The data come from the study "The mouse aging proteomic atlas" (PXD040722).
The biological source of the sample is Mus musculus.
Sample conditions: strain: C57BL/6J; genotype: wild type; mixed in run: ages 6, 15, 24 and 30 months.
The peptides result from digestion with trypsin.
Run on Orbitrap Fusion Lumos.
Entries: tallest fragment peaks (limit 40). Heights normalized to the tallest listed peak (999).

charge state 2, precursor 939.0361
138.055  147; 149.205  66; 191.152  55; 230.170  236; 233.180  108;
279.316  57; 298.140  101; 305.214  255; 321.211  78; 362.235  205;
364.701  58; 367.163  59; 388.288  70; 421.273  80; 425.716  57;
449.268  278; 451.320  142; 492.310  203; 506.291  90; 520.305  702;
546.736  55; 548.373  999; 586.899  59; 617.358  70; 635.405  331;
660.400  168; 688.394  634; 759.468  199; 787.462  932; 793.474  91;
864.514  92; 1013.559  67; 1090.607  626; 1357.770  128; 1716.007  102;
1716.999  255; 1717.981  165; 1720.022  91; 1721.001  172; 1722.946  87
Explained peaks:
451.32 y1 +K(tmtpro)
548.37 y2 +P
635.41 y3 +S
793.47 y5 +SA
864.51 y6 +A
1090.61 y8 +PE
1357.77 y11 +PAV
362.24 b1 +(tmtpro)-G
449.27 b2 +S
520.31 b3 +A
617.36 b4 +P
688.39 b5 +A
787.46 b6 +V
1013.56 b8 +PE
421.27 a2
492.31 a3
660.40 a5
759.47 a6
298.14 int. PEA
305.21 tag ion
First choice: (tmtpro)-GSAPAVPEASASPK(tmtpro)
Assignment confidence: secure
Molecular formula: C70[13C]14H139N17[15N]4O26 | Intensity explained: 75% | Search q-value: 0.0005 | Protein's organism: Mus musculus